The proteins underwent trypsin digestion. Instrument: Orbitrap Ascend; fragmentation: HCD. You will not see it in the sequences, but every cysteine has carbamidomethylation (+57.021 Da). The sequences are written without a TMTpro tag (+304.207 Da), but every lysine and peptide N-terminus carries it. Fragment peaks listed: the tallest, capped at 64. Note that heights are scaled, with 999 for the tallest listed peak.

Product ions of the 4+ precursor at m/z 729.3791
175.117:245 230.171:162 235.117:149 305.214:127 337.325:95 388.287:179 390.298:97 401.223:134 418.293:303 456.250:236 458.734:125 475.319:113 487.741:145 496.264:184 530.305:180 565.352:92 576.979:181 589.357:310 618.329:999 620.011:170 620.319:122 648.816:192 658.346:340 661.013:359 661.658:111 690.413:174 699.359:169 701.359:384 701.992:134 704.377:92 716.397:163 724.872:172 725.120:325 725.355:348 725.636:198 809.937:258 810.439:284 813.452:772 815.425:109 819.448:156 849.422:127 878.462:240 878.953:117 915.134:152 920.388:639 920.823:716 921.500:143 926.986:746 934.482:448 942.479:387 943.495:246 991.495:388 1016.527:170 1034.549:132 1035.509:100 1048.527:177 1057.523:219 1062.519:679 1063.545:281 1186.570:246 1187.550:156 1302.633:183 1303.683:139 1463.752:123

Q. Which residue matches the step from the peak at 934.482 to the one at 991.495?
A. The gap amounts to 57.013; the matching residue is glycine (G) at residue mass 57.021.

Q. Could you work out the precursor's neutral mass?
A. Using (m/z − 1.00728) × 4, the mass is 2913.487 Da.

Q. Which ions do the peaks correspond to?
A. 175.117 [y1], 235.117 [internal-PH], 305.214 [tag ion], 390.298 [a1], 418.293 [b1], 456.250 [y4-NH3], 475.319 [b2], 530.305 [y5], 576.979 [b11^3+], 589.357 [b3], 618.329 [y14^3+], 620.011 [b12^3+], 648.816 [b10^2+], 658.346 [b13^3+], 661.013 [y16^3+], 690.413 [b4], 699.359 [y17^3+], 701.359 [b14^3+], 716.397 [y7], 724.872 [precursor-H2O^4+], 725.120 [precursor-NH3^4+], 809.937 [y12^2+], 810.439 [y12^2+ iso1], 813.452 [y8], 819.448 [b5], 878.462 [y13^2+], 926.986 [y14^2+], 934.482 [b6], 942.479 [y9], 991.495 [b7], 1048.527 [y17^2+], 1057.523 [y10], 1062.519 [b8], 1186.570 [y11]

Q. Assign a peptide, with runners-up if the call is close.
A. IGNTEDGAPHKEDEPSVGQVAR
Confidence in the match: almost certain, 99%

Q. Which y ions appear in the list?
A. y1, y5, y7, y8, y9, y10, y11, y12, y13, y14, y16 and y17.

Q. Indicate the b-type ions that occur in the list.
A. b1, b2, b3, b4, b5, b6, b7, b8, b10, b11, b12, b13 and b14.